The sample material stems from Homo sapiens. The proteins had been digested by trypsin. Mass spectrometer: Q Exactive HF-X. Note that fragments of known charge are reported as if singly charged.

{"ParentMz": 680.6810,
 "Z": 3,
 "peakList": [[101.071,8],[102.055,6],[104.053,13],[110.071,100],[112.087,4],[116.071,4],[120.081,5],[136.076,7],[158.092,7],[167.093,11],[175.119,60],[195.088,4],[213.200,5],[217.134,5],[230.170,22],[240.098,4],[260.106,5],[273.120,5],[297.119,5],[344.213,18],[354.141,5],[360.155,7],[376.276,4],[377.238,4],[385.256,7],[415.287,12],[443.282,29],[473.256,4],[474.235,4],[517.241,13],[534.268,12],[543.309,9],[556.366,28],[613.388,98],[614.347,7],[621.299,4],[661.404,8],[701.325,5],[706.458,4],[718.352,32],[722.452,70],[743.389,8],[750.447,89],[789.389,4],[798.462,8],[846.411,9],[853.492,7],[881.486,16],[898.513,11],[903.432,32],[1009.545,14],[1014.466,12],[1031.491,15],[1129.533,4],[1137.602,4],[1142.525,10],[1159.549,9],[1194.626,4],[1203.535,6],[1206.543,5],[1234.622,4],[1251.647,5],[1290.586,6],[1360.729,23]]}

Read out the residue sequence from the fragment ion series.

The neutral mass is 2039.021 Da for the 3+ precursor at m/z 680.6810.

y series, C-terminal residue first, counted from water plus a proton (19.018):
y1 175.119: +156.101 = R
y ion 534.268: +359.149 = a stretch of undetermined residues
y ion 621.299: +87.031 = S
y ion 718.352: +97.053 = P
y ion 789.389: +71.037 = A
y ion 846.411: +57.022 = G
y ion 903.432: +57.021 = G
y ion 1031.491: +128.059 = Q
y ion 1159.549: +128.058 = Q
y ion 1290.586: +131.037 = M
Last y ion to whole peptide (MH+): 749.44 = a stretch of undetermined residues

b series read N-terminus first; origin at a proton (1.007):
b1 344.213: +343.206 = N with the terminal +229.16
b2 443.282: +99.069 = V
b3 556.366: +113.084 = L/I
b4 613.388: +57.022 = G
b5 750.447: +137.059 = H
b6 881.486: +131.039 = M
b7 1009.545: +128.059 = Q
b8 1137.602: +128.057 = Q
b9 1194.626: +57.024 = G
b10 1251.647: +57.021 = G

From these steps alone: (tmt)-NVLGHMQQGGAPS(359.149 Da)R. Any L could be I.

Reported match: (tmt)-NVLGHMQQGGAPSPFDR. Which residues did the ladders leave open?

359.149 = PFD (calculated 359.148)
Its calculated mass is 2039.021 Da, and the precursor gives 2039.021.

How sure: confident, 99%
Peak assignments: 175.119 is y1, 534.268 is y4, 621.299 is y5, 718.352 is y6, 789.389 is y7, 846.411 is y8, 903.432 is y9, 1031.491 is y10, 1159.549 is y11, 1290.586 is y12, 344.213 is b1, 443.282 is b2, 556.366 is b3, 613.388 is b4, 750.447 is b5, 881.486 is b6, 1009.545 is b7, 1137.602 is b8, 1194.626 is b9, 1251.647 is b10, 158.092 is y1-17, 273.120 is y2-17, 517.241 is y4-17, 701.325 is y6-17, 1014.466 is y10-17, 1142.525 is y11-17, 1234.622 is b10-17, 415.287 is a2, 722.452 is a5, 853.492 is a6, 167.093 is int GH-28, 195.088 is int GH, 260.106 is int MQ, 360.155 is int PFD, 101.071 is immonium Q, 104.053 is immonium M, 110.071 is immonium H, 112.087 is immonium R-17, 120.081 is immonium F, 230.170 is tag ion